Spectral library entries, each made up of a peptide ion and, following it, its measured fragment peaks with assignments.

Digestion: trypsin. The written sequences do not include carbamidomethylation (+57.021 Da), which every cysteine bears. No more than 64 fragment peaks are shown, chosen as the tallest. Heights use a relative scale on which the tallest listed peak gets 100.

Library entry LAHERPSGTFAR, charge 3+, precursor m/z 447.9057
102.055 7 imm(E)
110.072 70 imm(H)
112.087 9 imm(R-NH3)
115.087 8
120.081 24 imm(F)
129.066 6
129.102 100
130.086 42
136.076 31
141.102 7
143.118 19
147.113 60
155.081 8
157.108 7 y1-H2O
157.133 25 a2
158.092 14 y1-NH3
166.061 17
171.112 7
173.128 8
175.119 67 y1
185.128 10 b2
185.165 9
187.107 6
195.087 9
197.128 6
199.180 8
200.139 6
201.123 8
209.103 13
218.150 18
223.155 9
229.128 5 y2-NH3
234.123 10
244.165 5
246.156 13 y2
249.098 8
251.150 24
258.144 6
267.109 7
303.214 8
386.531 88 y10 3+
390.727 21
391.228 30
393.222 7 y3
410.210 23 y11 3+
416.737 10
435.198 17
439.222 6
446.242 14 y8 2+
510.764 60 y9 2+
515.329 10
551.291 6 y5
564.240 53
570.778 10 y10-NH3 2+
579.293 58 y10 2+
614.812 40 y11 2+
640.366 8
643.388 33
649.332 10
677.324 40
720.366 21
735.377 20 y7
748.360 35
766.376 10
Conf.: very strong, 99%

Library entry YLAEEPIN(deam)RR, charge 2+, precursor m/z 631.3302
110.072 15
112.087 14 imm(R-NH3)
120.081 11
129.102 37
130.086 8
136.075 69 imm(Y)
141.102 9
147.112 14
158.092 11 y1-NH3
169.133 16
173.128 8
175.119 100 y1
183.149 8
197.128 10
201.087 16 internal-AE
201.123 24 internal-IN(deam)-CO
214.118 10
219.899 24
219.913 12
229.118 14 internal-IN(deam)
233.132 29
243.133 11
249.159 58 a2
259.139 9
261.126 22
277.154 43 b2
313.209 15 y2-H2O
314.192 9 y2-NH3
326.170 13 internal-PIN(deam)
328.696 25 y5 2+
330.129 20 internal-AEE
331.219 68 y2
348.191 21 b3
374.209 25
384.211 9 y6-H2O 2+
389.249 19
393.216 8 y6 2+
395.159 23
428.236 23 y3-H2O
444.694 10
446.246 15 y3
477.235 11 b4
493.256 15 y8 2+
501.233 9
549.797 9 y9 2+
555.262 23
599.295 15
606.276 15 b5
622.323 17 precursor-H2O 2+
638.371 33
639.358 21 y5-NH3
652.256 19
656.382 12 y5
702.329 22
767.414 8 y6-H2O
789.311 56
815.414 17
888.379 49
931.437 9 b8
934.456 11
967.488 19 y8-H2O
968.479 22 y8-NH3
1001.465 22
1032.463 22
Conf.: very strong, 99%

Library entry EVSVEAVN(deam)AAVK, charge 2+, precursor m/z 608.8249
102.055 10 a1
110.071 8
115.087 6
120.081 23
129.102 29 y1-H2O
130.086 12 y1-NH3
136.075 25
141.102 12
143.117 12 internal-AV-CO
147.112 20 y1
156.102 6
157.133 7
158.092 6
159.112 40 internal-VS-CO
169.097 6 internal-VS-H2O
171.112 9 internal-AV
173.128 12
175.118 26
183.112 32
185.128 6
185.164 10
187.107 21 internal-VS
187.144 6
197.128 7
199.180 16
201.123 100 a2
211.107 15 b2-H2O
213.159 6
215.138 7
220.031 9
226.118 5
227.175 9
229.118 30 b2
246.180 10 y2
258.107 7 internal-N(deam)AA
280.127 11
298.139 27 b3-H2O
300.154 5 internal-VEA
316.149 13 b3
317.217 11 y3
351.201 17
357.175 10 internal-AVN(deam)A
369.211 9
379.195 11
388.254 20 y4
397.207 9 b4-H2O
428.212 12
487.259 5
503.281 18 y5
539.245 5
557.255 15
576.826 5
577.328 7
602.348 19 y6
656.323 6
673.386 42 y7
725.345 6
746.380 9
784.416 11 y8-H2O
798.910 16
802.428 68 y8
841.452 6
901.497 14 y9
988.527 47 y10
Conf.: very strong, 99%

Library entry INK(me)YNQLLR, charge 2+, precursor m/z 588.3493
101.071 5 imm(Q)
110.072 7
112.087 6 imm(R-NH3)
115.087 5
120.081 7
129.102 21
130.086 7
136.076 12 imm(Y)
141.102 4
143.118 73
157.134 5
158.093 8 y1-NH3
169.133 9
171.113 6
173.128 9
175.119 65 y1
183.112 9
185.165 4
197.128 7
200.139 5 a2
201.123 6
211.108 7 b2-NH3
221.715 7
223.108 9
228.134 8 b2
239.150 4
240.134 23
257.160 16 internal-NK(me)
271.176 9 y2-NH3
288.203 9 y2
311.171 4
401.286 7 y3
402.245 4
459.265 4
474.784 57 y7 2+
479.778 11
514.286 7
514.780 8
515.294 11 b4-H2O
523.293 20 y8-NH3 2+
529.344 8 y4
531.805 93 y8 2+
532.265 8
537.289 30
555.839 11
557.305 4
562.317 4
570.830 5
579.341 10 precursor-H2O 2+
579.834 34 precursor-NH3 2+
626.362 4 y5-NH3
643.387 42 y5
647.350 4 b5
775.406 13 b6
803.401 7
806.451 100 y6
867.402 8
871.469 4 b7-NH3
888.492 17 b7
948.560 42 y7
966.470 4
1001.577 5 b8
1062.603 14 y8
1073.570 8
Conf.: strong, 90%